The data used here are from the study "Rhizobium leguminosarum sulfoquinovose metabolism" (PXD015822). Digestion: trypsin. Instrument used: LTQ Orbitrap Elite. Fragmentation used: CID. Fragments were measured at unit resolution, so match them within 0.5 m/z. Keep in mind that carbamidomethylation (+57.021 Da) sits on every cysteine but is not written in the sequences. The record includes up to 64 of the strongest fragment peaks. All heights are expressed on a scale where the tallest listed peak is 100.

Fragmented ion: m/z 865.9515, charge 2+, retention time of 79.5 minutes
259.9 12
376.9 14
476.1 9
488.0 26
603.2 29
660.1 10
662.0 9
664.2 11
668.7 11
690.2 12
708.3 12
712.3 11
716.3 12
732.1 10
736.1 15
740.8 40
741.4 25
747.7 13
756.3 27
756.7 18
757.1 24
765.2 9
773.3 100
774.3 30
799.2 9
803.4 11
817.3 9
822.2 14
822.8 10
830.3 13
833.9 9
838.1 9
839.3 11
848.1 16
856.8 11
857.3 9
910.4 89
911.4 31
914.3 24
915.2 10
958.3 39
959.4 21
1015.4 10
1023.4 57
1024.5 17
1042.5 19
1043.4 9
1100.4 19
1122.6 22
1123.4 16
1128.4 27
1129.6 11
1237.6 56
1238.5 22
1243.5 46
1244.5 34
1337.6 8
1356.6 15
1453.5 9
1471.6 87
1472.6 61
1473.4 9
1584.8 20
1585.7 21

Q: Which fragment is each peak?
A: y7 (773.3); y8 (910.4); b14 (1471.6); b14 M+1 (1472.6); y9 (1023.4); y11 (1237.6); b12 (1243.5); y14++ (740.8); b9 (958.3); b12 M+1 (1244.5); y8 M+1 (911.4); y7 M+1 (774.3); y5 (603.2); b11 (1128.4); y7-NH3 (756.3); y10 (1122.6); y11 M+1 (1238.5); b9 M+1 (959.4); b15 M+1 (1585.7); b15 (1584.8); a11 (1100.4); y9 M+1 (1024.5); y10 M+1 (1123.4); b13 (1356.6); y6 (716.3); y2 (259.9); b7 (708.3); b7-H2O (690.2); parent-H2O++ (856.8); b11 M+1 (1129.6); y12++ (668.7); y13++ (712.3); b10 (1015.4); b5-H2O (476.1); b14-H2O (1453.5)

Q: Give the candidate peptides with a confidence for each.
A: SYGSVDVLHGIDLDIK
Est. probability: 99%
Not ruled out: nothing close

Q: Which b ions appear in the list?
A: b7, b9, b10, b11, b12, b13, b14 and b15.

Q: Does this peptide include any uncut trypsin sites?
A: Missed cleavages: none.

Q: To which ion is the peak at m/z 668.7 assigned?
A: m/z 668.7, ion y12++, the last 12 residues (VDVLHGIDLDIK), charge 2+.